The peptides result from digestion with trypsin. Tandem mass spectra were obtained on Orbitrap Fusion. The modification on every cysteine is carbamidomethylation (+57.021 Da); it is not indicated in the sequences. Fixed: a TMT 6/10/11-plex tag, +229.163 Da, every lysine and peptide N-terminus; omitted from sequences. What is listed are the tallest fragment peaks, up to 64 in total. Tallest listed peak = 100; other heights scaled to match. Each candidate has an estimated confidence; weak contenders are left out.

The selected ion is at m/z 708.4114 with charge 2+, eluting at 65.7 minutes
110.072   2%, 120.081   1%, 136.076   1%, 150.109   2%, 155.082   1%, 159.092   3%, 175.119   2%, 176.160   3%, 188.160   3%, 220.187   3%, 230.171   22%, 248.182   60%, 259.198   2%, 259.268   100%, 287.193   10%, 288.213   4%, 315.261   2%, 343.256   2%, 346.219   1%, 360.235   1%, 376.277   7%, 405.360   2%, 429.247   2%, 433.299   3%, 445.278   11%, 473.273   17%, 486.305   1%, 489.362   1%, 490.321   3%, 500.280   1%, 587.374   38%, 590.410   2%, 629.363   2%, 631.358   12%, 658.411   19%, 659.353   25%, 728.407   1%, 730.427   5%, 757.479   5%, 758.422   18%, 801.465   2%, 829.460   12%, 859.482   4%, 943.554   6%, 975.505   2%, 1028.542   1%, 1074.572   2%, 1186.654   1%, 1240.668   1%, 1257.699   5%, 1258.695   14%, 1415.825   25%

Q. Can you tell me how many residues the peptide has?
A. A total of 9 residues.

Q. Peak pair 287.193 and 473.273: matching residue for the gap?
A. The gap amounts to 186.080; the matching residue is tryptophan (W) at residue mass 186.079.

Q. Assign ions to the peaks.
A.
m/z 155.082: internal-PG
m/z 159.092: imm(W)
m/z 230.171: intact tag
m/z 259.198: a1
m/z 287.193: b1
m/z 376.277: y1
m/z 433.299: y2
m/z 445.278: a2
m/z 473.273: b2
m/z 490.321: y3
m/z 587.374: y4
m/z 631.358: a3
m/z 658.411: y5
m/z 659.353: b3
m/z 730.427: a4
m/z 757.479: y6
m/z 758.422: b4
m/z 801.465: a5
m/z 829.460: b5
m/z 943.554: y7
m/z 1415.825: p

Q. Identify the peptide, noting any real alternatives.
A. GWWVAPGGK
ID confidence: 99%
Runners-up: none found